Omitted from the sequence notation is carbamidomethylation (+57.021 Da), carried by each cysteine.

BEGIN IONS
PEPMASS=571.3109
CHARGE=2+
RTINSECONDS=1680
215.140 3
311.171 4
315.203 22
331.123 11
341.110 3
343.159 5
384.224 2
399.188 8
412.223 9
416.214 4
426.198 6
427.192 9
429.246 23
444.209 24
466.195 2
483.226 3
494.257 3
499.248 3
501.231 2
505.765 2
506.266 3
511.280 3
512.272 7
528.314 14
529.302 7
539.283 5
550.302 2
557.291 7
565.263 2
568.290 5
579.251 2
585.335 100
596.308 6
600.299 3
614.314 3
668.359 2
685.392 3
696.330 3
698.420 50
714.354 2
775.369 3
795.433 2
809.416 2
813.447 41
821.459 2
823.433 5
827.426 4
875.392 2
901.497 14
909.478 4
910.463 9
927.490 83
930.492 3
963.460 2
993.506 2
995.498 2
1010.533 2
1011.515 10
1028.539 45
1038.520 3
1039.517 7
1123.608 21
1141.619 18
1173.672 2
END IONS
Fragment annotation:
ion	m/z
b2+	215.140
b3-H2O+	311.171
y3+	315.203
int(TND)	331.123
int(NDL)	343.159
int(LGVN)	384.224
y4-NH3+	412.223
a4+	416.214
b4-H2O+	426.198
y4+	429.246
b4+	444.209
y10-H2O++	505.765
y5+	528.314
a5+	529.302
b5-H2O+	539.283
b5+	557.291
y6+	585.335
b6-H2O+	596.308
b6+	614.314
y7+	698.420
y8-H2O+	795.433
b8-H2O+	809.416
y8+	813.447
b8+	827.426
y9-H2O+	909.478
y9-NH3+	910.463
y9+	927.490
y10-H2O+	1010.533
y10-NH3+	1011.515
y10+	1028.539
precursor+	1141.619
Interpretation: LTNDLGVNPAK (prob. 0.99)
Modifications: none
Molecular formula: C49H84N14O17
Calculated monoisotopic mass: 1140.6139 Da
Cleavages seen: 8 of 10
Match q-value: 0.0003
Observed mass: 1140.607 Da
Order not fixed by the main ion series: P9-K11

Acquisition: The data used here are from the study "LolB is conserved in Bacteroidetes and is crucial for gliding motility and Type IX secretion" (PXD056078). Species sampled: Flavobacterium johnsoniae. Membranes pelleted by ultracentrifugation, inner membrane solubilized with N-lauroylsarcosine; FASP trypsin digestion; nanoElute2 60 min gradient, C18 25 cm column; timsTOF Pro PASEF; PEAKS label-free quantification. Enzyme used for proteolysis: trypsin. Data acquired on timsTOF Pro.